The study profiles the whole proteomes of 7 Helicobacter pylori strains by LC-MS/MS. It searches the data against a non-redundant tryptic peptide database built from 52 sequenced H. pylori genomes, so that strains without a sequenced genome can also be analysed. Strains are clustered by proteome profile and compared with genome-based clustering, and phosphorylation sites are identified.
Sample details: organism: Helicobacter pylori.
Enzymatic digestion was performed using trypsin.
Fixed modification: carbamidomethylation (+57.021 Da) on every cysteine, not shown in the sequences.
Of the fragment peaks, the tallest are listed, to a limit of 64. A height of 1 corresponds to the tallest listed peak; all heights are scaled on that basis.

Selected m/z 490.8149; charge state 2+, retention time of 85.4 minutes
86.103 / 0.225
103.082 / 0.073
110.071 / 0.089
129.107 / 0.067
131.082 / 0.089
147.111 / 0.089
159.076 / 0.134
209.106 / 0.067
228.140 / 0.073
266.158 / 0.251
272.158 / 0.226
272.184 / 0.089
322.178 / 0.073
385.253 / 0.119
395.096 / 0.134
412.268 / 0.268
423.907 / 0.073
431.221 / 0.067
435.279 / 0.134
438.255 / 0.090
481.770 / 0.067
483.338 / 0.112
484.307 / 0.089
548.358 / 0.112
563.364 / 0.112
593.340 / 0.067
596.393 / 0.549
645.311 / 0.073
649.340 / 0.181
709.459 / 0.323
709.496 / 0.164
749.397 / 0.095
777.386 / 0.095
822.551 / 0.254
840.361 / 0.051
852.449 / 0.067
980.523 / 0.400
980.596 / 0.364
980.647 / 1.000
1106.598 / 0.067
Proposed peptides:
#1 SALLLAHKK, weak, 50%
#2 SAILLAHKK, weak, 50%
Matched peaks (first sequence): {"y1": 147.111, "y3": 412.268, "y5": 596.393, "y6": 709.459, "y7": 822.551, "b2": 159.076, "b3": 272.158, "b4": 385.253, "a2": 131.082, "imm H": 110.071}